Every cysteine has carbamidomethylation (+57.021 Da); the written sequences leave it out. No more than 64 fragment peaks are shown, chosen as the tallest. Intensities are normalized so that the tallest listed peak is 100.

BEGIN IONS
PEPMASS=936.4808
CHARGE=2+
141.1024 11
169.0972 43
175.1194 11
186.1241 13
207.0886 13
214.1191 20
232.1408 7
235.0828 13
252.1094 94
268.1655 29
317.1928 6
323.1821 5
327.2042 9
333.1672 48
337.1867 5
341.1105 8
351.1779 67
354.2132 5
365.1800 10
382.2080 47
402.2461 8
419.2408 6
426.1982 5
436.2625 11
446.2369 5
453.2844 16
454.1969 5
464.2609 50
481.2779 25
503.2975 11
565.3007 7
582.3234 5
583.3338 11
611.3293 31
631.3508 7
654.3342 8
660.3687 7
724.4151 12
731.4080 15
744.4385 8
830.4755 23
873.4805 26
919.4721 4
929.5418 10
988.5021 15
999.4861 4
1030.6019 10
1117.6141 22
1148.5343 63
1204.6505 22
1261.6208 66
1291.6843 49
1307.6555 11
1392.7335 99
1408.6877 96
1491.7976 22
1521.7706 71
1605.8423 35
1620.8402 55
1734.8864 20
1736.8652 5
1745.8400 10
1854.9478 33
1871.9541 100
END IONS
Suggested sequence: HNVLFICDEIQTGIGR 90%
Chemical formula: C81H130N24O25S | Calculated mass: 1870.9360 Da | Share of listed intensity explained: 59% | Bonds covered: 14 of 15 | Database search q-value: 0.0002 | Protein: Ornithine aminotransferase (BJF96_g1823, A0A2J8F4Y4) | Organism: Verticillium dahliae | Precursor neutral mass: 1870.947 Da | Order not shown by the fragments: G13-I14
Peak annotations:
1871.95 → precursor
1408.69 → y_12
252.11 → b_2
1521.77 → y_13
351.18 → b_3
1261.62 → y_11
1148.53 → y_10
1620.84 → y_14
464.26 → b_4
333.17 → b_3-H2O
611.33 → b_5
873.48 → y_8
214.12 → int(NV)
1734.89 → y_15
988.50 → y_9
235.08 → b_2-NH3
186.12 → int(NV-CO)
724.42 → b_6
503.30 → y_5
583.33 → a_5
175.12 → y_1
327.20 → int(NVL)
744.44 → y_7
402.25 → y_4
232.14 → y_2
631.35 → y_6
323.18 → a_3

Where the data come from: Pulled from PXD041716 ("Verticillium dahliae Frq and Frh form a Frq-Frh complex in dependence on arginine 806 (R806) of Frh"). Derived from Verticillium dahliae JR2. Experimental condition: strain: JR2; material: mycelium; medium: simulated xylem medium; time: 2 days; extract: GFP pull-down eluate. Digest: trypsin. The experiment used Q Exactive HF as its mass spectrometer. Fragment m/z values are singly charged equivalents where a charge could be assigned, and as recorded otherwise.